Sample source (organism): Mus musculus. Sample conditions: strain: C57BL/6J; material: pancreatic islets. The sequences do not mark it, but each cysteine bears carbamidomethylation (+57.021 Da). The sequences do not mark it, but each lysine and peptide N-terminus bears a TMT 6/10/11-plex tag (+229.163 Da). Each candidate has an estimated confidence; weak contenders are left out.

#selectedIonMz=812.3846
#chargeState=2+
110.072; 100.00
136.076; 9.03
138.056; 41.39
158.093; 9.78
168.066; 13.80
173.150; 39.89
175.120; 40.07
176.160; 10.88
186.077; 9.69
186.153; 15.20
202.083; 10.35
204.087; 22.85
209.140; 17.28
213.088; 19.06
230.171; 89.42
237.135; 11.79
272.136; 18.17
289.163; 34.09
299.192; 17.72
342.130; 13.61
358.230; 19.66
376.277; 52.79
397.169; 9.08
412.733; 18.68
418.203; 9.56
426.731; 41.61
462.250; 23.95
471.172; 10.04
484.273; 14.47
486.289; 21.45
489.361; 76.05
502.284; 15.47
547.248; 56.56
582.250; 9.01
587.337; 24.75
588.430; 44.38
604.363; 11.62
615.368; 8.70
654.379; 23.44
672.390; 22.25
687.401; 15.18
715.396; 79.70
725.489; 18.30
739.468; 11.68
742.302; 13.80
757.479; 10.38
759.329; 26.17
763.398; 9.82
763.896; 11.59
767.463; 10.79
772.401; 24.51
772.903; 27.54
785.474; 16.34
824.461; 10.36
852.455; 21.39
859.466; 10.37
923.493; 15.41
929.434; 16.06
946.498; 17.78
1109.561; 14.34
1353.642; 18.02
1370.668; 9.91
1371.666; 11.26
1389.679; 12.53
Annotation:
mz,ion
175.120,y1 +R
289.163,y2 +N
418.203,y3 +E
547.248,y4 +E
759.329,y6 +PD
929.434,y8 +GL
397.169,b1 +S[+79.9663]
582.250,b3 +GQ
158.093,y1-NH3
272.136,y2-NH3
742.302,y6-NH3
484.273,b3-H3PO4
654.379,b5-H3PO4
767.463,b6-H3PO4
763.398,prec-H3PO4^2+
342.130,int PDE
471.172,int PDEE
230.171,cleaved tag
763.896,prec-H3PO4^2+ iso1
Peptide candidates:
1. S[+79.9663]GQLGLPDEENR, firm, 99%
Monoisotopic mass: 1622.7504 Da
Mass error: +2.6 ppm
Intensity explained: 29%
Bond coverage: 8 of 11
Taxon: Mus musculus
Neutral mass: 1622.755 Da